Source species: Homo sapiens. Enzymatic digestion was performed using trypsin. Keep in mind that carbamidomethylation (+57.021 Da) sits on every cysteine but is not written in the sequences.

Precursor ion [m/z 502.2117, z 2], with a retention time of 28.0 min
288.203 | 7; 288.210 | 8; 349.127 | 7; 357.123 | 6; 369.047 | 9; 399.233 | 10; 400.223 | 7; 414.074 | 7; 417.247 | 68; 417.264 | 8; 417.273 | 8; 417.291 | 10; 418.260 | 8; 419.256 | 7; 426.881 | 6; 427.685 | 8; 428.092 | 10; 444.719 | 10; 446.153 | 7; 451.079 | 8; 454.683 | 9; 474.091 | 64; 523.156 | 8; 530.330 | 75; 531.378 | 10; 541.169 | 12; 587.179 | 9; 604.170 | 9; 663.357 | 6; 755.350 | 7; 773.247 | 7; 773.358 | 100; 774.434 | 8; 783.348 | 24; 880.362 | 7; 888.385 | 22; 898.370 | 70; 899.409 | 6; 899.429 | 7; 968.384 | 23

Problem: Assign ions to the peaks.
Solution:
288.203 y2
417.247 y3
530.330 y4
773.358 y5
888.385 y6
474.091 b3
587.179 b4
399.233 y3-18
400.223 y3-17
755.350 y5-18
357.123 internal-Y(ph)I

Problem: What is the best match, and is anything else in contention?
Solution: DDY(ph)IELR 0.99